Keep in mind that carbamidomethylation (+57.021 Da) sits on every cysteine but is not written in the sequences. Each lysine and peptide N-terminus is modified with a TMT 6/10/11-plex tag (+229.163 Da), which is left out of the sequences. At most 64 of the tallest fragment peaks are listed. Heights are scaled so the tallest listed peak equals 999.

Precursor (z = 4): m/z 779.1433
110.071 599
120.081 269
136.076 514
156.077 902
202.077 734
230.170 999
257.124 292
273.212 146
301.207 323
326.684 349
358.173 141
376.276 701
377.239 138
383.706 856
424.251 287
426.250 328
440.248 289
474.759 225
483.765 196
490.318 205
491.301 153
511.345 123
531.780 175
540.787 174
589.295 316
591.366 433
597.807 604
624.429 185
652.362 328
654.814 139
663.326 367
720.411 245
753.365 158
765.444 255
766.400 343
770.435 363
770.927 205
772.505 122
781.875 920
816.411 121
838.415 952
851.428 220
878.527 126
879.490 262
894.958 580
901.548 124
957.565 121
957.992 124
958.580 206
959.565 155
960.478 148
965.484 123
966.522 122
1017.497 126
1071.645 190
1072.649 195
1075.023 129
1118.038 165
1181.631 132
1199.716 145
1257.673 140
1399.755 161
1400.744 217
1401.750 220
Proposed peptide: unknown

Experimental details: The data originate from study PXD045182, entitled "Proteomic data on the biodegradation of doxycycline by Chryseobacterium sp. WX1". Biological source: Chryseobacterium sp. P567. Recorded for this sample: strain: WX1; material: cells; time: 24 h; medium: doxycycline degradation medium. Cleavage enzyme: trypsin. The instrument was Orbitrap Exploris 480, and the fragmentation method was HCD.